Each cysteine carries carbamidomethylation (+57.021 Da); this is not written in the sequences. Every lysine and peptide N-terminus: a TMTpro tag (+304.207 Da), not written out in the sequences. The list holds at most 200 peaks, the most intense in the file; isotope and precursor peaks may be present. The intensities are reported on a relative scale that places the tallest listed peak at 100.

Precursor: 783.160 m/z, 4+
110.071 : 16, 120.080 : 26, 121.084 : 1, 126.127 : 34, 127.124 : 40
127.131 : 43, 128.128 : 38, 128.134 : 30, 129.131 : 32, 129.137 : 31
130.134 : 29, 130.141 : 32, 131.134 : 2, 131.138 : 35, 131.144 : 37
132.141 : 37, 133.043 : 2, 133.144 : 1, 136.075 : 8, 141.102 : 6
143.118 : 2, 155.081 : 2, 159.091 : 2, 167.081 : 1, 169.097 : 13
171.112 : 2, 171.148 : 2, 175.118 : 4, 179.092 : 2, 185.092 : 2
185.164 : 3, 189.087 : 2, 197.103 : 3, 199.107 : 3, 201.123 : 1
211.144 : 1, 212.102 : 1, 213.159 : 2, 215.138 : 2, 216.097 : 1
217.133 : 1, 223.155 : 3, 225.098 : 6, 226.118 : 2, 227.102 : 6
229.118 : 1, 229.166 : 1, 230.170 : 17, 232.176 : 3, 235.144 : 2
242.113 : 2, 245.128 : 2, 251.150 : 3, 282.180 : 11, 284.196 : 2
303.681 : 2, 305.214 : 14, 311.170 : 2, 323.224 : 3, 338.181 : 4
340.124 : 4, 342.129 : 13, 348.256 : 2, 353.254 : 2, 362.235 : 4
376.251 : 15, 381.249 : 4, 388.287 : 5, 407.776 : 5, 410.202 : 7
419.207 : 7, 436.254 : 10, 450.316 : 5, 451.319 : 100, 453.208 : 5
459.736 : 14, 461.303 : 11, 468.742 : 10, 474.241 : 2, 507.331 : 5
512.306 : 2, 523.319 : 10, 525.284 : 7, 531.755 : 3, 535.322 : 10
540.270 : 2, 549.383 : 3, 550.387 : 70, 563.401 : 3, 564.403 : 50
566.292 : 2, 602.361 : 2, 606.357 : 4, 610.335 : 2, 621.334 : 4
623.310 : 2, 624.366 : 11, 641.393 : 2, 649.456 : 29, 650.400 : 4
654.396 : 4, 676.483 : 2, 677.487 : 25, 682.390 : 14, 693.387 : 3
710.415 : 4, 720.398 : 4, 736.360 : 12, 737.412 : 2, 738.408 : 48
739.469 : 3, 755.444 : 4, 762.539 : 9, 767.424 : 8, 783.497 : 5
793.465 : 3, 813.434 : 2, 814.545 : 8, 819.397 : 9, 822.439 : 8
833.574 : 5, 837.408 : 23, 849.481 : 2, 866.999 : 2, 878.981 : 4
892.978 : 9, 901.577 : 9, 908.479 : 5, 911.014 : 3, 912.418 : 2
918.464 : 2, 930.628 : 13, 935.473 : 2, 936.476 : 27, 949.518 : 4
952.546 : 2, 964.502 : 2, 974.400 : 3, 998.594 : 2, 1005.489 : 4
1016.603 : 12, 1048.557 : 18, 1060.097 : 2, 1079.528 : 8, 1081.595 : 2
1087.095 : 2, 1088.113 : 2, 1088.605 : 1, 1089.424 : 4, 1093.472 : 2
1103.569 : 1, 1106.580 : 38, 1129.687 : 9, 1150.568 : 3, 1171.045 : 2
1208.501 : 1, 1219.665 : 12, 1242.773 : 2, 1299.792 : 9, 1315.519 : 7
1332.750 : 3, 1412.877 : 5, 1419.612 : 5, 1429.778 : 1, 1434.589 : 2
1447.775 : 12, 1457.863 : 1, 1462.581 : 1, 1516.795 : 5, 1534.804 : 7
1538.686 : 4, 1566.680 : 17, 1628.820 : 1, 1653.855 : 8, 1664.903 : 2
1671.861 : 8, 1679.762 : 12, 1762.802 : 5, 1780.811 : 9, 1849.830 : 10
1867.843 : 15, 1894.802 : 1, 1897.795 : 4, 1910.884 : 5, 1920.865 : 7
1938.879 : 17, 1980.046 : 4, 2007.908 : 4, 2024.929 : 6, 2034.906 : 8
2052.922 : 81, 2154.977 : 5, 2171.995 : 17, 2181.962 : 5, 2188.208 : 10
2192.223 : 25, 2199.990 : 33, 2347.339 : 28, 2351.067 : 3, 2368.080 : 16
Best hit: not identified
Observed mass: 3128.611 Da

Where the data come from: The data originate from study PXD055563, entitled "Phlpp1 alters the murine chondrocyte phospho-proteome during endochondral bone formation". Species: Mus musculus. The protein sample was treated with trypsin for digestion. The instrument was Orbitrap Fusion Lumos.